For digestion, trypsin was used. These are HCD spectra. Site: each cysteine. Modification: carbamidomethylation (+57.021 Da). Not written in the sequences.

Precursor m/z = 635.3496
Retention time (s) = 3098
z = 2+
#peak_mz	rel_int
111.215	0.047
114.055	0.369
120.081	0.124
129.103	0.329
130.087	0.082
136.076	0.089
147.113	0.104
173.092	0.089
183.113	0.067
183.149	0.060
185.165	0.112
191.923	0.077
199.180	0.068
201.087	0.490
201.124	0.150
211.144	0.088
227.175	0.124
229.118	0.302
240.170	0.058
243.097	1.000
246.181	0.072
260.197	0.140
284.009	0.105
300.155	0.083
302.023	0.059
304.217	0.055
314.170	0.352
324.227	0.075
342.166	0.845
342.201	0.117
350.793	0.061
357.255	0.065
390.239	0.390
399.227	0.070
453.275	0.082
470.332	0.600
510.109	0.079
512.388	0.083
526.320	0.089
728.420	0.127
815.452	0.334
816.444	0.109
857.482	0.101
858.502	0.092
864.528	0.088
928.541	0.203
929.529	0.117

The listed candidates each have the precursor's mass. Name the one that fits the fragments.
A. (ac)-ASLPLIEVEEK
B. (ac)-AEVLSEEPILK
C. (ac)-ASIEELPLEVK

B, sequence (ac)-AEVLSEEPILK.

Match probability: 0.99
Fragment ions: 114.055 b1+; 129.103 y1-H2O+; 130.087 y1-NH3+; 147.113 y1+; 183.113 internal LS-H2O; 183.149 internal PI-CO; 199.180 internal IL-CO; 201.124 internal LS; 211.144 internal PI; 227.175 internal IL; 229.118 internal EV; 243.097 b2+; 260.197 y2+; 314.170 a3+; 324.227 internal PIL; 342.166 b3+; 342.201 internal EVL; 399.227 y7-H2O++; 470.332 y4+; 728.420 y6+; 815.452 y7+; 928.541 y8+